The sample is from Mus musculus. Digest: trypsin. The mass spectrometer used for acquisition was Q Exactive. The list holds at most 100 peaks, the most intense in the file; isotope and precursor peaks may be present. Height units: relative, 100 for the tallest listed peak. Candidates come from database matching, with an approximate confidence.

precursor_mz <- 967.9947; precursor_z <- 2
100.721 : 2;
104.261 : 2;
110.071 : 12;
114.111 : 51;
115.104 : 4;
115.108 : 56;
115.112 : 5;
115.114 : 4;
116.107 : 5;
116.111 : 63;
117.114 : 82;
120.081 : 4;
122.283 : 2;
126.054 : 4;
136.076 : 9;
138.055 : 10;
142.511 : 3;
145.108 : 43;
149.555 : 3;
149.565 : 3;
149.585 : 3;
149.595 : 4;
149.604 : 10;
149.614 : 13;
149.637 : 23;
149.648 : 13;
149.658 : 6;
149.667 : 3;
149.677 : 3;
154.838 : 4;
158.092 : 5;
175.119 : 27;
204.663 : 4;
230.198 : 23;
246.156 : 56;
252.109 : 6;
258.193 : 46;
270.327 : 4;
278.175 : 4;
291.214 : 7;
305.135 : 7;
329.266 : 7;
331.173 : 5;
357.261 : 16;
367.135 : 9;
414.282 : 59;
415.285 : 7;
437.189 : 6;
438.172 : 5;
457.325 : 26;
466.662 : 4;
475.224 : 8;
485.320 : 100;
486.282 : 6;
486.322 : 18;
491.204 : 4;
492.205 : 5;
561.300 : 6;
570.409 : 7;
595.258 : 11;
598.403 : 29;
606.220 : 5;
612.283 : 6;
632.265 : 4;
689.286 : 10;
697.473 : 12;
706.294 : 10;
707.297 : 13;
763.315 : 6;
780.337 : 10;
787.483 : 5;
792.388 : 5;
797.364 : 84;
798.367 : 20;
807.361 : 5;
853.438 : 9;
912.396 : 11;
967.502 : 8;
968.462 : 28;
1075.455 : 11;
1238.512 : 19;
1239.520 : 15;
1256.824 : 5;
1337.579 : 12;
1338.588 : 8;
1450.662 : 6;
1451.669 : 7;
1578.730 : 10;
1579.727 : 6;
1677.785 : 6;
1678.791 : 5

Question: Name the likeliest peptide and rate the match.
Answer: [iTRAQ4plex]-LVGAIVYYDGQHNDAR 99%

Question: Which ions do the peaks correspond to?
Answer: 485.320 -> b4, 797.364 -> y7, 117.114 -> tag reporter, 116.111 -> tag reporter, 414.282 -> b3, 115.108 -> tag reporter, 246.156 -> y2, 114.111 -> tag reporter, 258.193 -> b1, 145.108 -> intact tag, 598.403 -> b5, 175.119 -> y1, 457.325 -> a4, 230.198 -> a1, 798.367 -> y7 isotope, 1238.512 -> y10, 486.322 -> b4 isotope, 357.261 -> b2, 1239.520 -> y10 isotope, 697.473 -> b6, 1337.579 -> y11, 110.071 -> immonium H, 1075.455 -> y9, 912.396 -> y8, 595.258 -> y5-NH3, 780.337 -> y7-NH3, 1578.730 -> y14, 367.135 -> internal-HND, 136.076 -> immonium Y, 475.224 -> y4, 1338.588 -> y11 isotope, 329.266 -> a2, 570.409 -> a5, 415.285 -> b3 isotope, 1451.669 -> y12 isotope, 1450.662 -> y12, 1579.727 -> y14 isotope, 1677.785 -> y15, 612.283 -> y5, 437.189 -> internal-GQHN, 252.109 -> internal-HN, 116.107 -> tag reporter, 438.172 -> internal-DGQH, 1678.791 -> y15 isotope, 115.112 -> tag reporter, 158.092 -> y1-NH3, 115.104 -> tag reporter, 115.114 -> tag reporter

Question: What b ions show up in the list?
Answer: b1, b2, b3, b4, b5 and b6.